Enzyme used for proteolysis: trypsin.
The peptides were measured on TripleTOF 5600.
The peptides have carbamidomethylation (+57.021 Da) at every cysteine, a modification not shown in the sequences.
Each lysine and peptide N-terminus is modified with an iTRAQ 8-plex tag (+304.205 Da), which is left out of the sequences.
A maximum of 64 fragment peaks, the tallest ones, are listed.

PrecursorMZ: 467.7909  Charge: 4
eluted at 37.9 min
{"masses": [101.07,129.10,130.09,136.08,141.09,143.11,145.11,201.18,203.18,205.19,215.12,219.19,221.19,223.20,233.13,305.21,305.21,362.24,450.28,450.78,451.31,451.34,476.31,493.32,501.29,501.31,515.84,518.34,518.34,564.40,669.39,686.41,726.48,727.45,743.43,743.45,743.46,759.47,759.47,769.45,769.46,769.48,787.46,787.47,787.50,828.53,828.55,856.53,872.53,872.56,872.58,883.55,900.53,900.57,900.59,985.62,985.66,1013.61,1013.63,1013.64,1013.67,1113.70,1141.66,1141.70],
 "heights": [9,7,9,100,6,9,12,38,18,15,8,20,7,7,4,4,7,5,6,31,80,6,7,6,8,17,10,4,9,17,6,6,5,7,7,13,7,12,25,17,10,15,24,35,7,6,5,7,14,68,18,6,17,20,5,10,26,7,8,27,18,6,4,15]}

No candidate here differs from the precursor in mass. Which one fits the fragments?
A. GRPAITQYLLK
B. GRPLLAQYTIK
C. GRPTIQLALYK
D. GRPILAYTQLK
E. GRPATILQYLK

Answer: E
Count of matched b and y ions: 6 for A, 5 for B, 5 for C, 4 for D and 10 for E.

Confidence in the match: near certain, 99%
Marked peaks: 451.31: y(1), 564.40: y(2), 727.45: y(3), 362.24: b(1), 518.34: b(2), 787.47: b(5), 900.57: b(6), 450.78: b(6)++, 1013.64: b(7), 1141.70: b(8), 501.31: b(2)-NH3, 669.39: b(4)-NH3, 769.46: b(5)-H2O, 759.47: a(5), 872.56: a(6), 1113.70: a(8), 101.07: immonium Q, 136.08: immonium Y, 305.21: intact tag